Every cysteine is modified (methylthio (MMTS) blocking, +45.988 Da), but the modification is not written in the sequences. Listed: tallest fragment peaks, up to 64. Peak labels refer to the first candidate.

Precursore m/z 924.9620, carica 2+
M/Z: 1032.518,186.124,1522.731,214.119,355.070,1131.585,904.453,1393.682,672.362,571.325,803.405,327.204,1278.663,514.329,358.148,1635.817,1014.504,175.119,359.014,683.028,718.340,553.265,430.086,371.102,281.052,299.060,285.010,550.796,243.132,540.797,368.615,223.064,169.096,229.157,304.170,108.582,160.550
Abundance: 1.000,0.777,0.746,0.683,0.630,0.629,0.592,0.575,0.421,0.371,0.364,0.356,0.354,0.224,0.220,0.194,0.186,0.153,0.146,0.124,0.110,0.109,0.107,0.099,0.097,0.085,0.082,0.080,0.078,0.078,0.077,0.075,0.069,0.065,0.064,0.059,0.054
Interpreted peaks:
175.119 → y1 +R
571.325 → y5
672.362 → y6 +T
803.405 → y7 +M
904.453 → y8 +T
1032.518 → y9 +Q
1131.585 → y10 +V
1278.663 → y11 +F
1393.682 → y12 +D
1522.731 → y13 +E
1635.817 → y14 +I
214.119 → b2 +NV
327.204 → b3 +I
718.340 → b6 +EDF
1014.504 → y9-H2O
553.265 → b5-H2O
186.124 → a2
Candidates, best first:
#1 NVIEDFVQTMTGPLER [99%]
Formula: C80H129N21O27S | Precursor mass error: +0.4 ppm | Matched intensity: 75% | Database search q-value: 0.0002 | Protein: Vitellogenin (EOD39_12989, A0A662YPP2) | Order not shown by the fragments: N1-V2, G12-E15

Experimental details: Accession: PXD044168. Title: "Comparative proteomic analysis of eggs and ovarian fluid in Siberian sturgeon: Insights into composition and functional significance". Sample from Acipenser baerii. Digestion protease: trypsin. The peptides were measured on Orbitrap Exploris 480.